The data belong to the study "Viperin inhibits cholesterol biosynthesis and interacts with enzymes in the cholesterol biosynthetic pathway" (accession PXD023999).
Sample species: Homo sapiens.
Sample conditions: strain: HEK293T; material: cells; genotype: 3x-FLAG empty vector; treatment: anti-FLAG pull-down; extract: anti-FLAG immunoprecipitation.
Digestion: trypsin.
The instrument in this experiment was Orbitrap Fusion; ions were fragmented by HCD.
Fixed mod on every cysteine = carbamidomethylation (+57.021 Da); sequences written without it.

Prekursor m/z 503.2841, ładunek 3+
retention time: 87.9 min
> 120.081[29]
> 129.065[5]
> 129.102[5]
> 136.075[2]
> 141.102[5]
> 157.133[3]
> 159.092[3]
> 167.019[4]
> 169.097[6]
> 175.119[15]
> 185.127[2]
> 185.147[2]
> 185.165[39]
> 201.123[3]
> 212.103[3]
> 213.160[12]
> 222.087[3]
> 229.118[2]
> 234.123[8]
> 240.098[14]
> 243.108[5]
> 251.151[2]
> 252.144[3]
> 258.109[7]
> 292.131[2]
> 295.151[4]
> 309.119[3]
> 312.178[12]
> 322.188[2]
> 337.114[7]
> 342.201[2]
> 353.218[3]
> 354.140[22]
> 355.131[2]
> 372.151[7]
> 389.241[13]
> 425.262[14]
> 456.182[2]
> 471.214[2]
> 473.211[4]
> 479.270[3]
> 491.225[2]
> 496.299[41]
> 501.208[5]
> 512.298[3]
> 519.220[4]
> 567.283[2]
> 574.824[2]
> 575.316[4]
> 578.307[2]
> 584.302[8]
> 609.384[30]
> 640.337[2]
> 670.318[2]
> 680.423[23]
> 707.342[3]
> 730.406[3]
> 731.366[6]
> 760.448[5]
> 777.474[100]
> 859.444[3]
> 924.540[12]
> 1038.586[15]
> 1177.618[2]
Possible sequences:
- LVEQNFPAIAIHR (99%)
PTMs: none; Molecular formula: C69H110N20O18; Theoretical neutral mass: 1506.8307 Da; Precursor mass error: -0.1 ppm; Share of listed intensity explained: 84%; Cleavages seen: 11 of 12; Neutral mass: 1506.830 Da; Specificity: one end was not made by the enzyme
Annotated peaks: 777.474 is y7, 496.299 is y4, 185.165 is a2, 609.384 is y5, 120.081 is F immonium, 680.423 is y6, 354.140 is EQN-H2O internal, 1038.586 is y9, 175.119 is y1, 425.262 is y3, 240.098 is EQ-H2O internal, 389.241 is y7++, 924.540 is y8, 213.160 is b2, 312.178 is y2, 584.302 is b5, 258.109 is EQ internal, 372.151 is EQN internal, 731.366 is b6, 169.097 is PA internal, 243.108 is QN internal, 760.448 is y7-NH3, 141.102 is PA-CO internal, 575.316 is y10-NH3++, 519.220 is EQNF internal, 295.151 is y2-NH3, 201.123 is VE-CO internal, 479.270 is y4-NH3, 353.218 is PAIA internal, 157.133 is AI-CO internal, 185.127 is AI internal, 251.151 is IH internal, 322.188 is AIH internal, 567.283 is b5-NH3, 229.118 is VE internal, 342.201 is b3